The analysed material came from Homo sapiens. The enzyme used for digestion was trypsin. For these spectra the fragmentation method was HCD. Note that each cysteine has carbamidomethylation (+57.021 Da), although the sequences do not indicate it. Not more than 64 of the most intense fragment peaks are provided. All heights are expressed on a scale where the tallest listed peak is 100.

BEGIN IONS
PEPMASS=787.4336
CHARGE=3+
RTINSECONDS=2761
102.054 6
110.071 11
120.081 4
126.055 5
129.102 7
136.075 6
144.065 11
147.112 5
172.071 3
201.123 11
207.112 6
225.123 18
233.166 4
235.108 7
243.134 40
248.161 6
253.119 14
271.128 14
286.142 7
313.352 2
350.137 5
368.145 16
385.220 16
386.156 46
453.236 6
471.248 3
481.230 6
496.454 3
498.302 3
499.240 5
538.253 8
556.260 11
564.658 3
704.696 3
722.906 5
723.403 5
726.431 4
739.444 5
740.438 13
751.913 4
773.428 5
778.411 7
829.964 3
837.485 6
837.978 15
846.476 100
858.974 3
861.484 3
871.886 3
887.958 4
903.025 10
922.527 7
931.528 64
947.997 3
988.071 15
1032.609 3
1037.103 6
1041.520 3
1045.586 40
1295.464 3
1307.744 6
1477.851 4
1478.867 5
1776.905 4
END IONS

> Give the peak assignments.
{"y1 +K": 147.112, "y2 +T": 248.161, "y3 +H": 385.220, "y4 +I": 498.302, "y6 +LQ": 739.444, "y13^2": 740.438, "y15^2 +PD": 846.476, "y16^2 +I": 903.025, "y17^2 +G": 931.528, "y18^2 +I": 988.071, "y19^2 +D": 1045.586, "b2 +[Acetyl]-EV": 271.128, "b3 +D": 386.156, "b4 +I": 499.240, "b5 +G": 556.260, "y1-H2O": 129.102, "y17-H2O^2": 922.527, "b2-H2O": 253.119, "b3-H2O": 368.145, "b4-H2O": 481.230, "b5-H2O": 538.253, "b16-H2O^2": 858.974, "a1": 144.065, "a2": 243.134, "a4": 471.248, "internal-DIG": 286.142, "imm(E)": 102.054, "imm(H)": 110.071}

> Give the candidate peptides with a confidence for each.
[Acetyl]-EVDIGIPDATGRLEILQIHTK (99%)

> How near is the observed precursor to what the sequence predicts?
The theoretical m/z is 787.4322, which gives an error of +1.8 ppm.

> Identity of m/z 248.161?
That's y2 at m/z 248.161, in other words the last 2 residues (TK), charge 1+.

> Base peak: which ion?
That's y15^2 at m/z 846.476, in other words the last 15 residues (PDATGRLEILQIHTK), charge 2+.

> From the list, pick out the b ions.
b2, b3, b4 and b5.